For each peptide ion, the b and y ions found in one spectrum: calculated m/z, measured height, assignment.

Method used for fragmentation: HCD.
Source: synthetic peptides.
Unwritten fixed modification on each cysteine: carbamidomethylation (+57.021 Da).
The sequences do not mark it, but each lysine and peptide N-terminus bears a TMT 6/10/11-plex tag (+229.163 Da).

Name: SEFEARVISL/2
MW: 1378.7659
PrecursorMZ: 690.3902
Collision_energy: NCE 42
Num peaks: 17
132.102 130 y1+
219.134 280 y2+
317.202 280 b1+
332.218 30 y3+
446.245 589 b2+
475.251 759 b6++
524.785 120 b7++
581.327 80 b8++
587.388 70 y5+
593.313 559 b3+
624.843 130 b9++
658.425 559 y6+
722.356 999 b4+
787.467 90 y7+
793.393 310 b5+
934.536 170 y8+
1063.578 80 y9+

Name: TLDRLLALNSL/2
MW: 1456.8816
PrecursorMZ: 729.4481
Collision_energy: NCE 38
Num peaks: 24
132.102 80 y1+
219.134 300 y2+
331.218 200 b1+
333.177 120 y3+
414.761 100 b5++
444.302 110 b2+
446.261 30 y4+
471.303 300 b6++
506.821 440 b7++
517.298 20 y5+
559.329 519 b3+
563.363 360 b8++
620.385 999 b9++
630.382 50 y6+
663.901 490 b10++
715.430 60 b4+
828.514 40 b5+
899.567 390 y8+
941.598 80 b6+
1012.635 150 b7+
1014.594 70 y9+
1125.719 100 b8+
1127.678 130 y10+
1239.762 100 b9+

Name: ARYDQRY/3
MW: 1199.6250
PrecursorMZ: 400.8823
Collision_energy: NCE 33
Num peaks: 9
182.081 50 y1+
229.158 110 b2++
301.207 50 b1+
338.182 30 y2+
368.203 999 b4++
432.232 100 b5++
466.241 500 y3+
581.268 120 y4+
744.331 30 y5+

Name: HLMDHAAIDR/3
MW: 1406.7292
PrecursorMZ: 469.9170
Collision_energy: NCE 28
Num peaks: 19
175.119 400 y1+
290.146 40 y2+
341.685 559 y6++
363.694 280 b4++
367.229 280 b1+
399.199 160 y7++
403.230 200 y3+
432.223 879 b5++
464.719 40 y8++
467.742 480 b6++
474.267 959 y4+
480.313 320 b2+
503.261 200 b7++
545.304 999 y5+
611.354 160 b3+
617.316 160 b9++
682.363 120 y6+
726.381 639 b4+
797.390 80 y7+